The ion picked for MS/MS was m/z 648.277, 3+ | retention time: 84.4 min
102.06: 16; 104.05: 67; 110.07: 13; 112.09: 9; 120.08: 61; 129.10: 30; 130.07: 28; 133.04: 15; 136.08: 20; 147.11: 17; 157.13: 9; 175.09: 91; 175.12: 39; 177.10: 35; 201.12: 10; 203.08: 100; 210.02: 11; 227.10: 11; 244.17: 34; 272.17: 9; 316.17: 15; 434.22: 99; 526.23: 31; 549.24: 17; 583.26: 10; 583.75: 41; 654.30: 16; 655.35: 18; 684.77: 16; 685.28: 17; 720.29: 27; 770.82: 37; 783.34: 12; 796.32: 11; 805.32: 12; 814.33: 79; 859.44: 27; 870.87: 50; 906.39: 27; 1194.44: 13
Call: MALSTASDDRC[Carbamidomethyl]WN[Deamidated]GMAR (0.99)
Modified residues: carbamidomethylation on C11 and deamidation on N13
Elemental formula: C77H123N25O28S3
Calculated mass: 1941.8132 Da
Backbone bonds with an ion: 11 of 16
Protein: Glypican-1 (GPC1, P35052)
Location: 405-421
Taxon: Homo sapiens
Precursor neutral mass: 1941.809 Da
Residues the ladder does not order: S7-D8, R10-W12, G14-A16
Matched peaks:
102.06: 16 [none]; 104.05: 67 [Imm-M]; 110.07: 13 [none]; 112.09: 9 [Imm-R-NH3]; 120.08: 61 [none]; 129.10: 30 [none]; 130.07: 28 [none]; 133.04: 15 [Imm-C(cam)]; 136.08: 20 [none]; 147.11: 17 [none]; 157.13: 9 [none]; 175.09: 91 [a2]; 175.12: 39 [y1]; 177.10: 35 [none]; 201.12: 10 [internal LS]; 203.08: 100 [b2]; 210.02: 11 [none]; 227.10: 11 [none]; 244.17: 34 [none]; 272.17: 9 [none]; 316.17: 15 [b3]; 434.22: 99 [y4]; 526.23: 31 [y8^2+]; 549.24: 17 [y5]; 583.26: 10 [none]; 583.75: 41 [y9^2+]; 654.30: 16 [none]; 655.35: 18 [none]; 684.77: 16 [y11^2+]; 685.28: 17 [y11^2+ iso1]; 720.29: 27 [y12^2+]; 770.82: 37 [y13^2+]; 783.34: 12 [none]; 796.32: 11 [none]; 805.32: 12 [y14-H2O^2+]; 814.33: 79 [y14^2+]; 859.44: 27 [none]; 870.87: 50 [y15^2+]; 906.39: 27 [y16^2+]; 1194.44: 13 [none]

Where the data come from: Derived from Homo sapiens. Cleaved with trypsin. Dissociation method: HCD.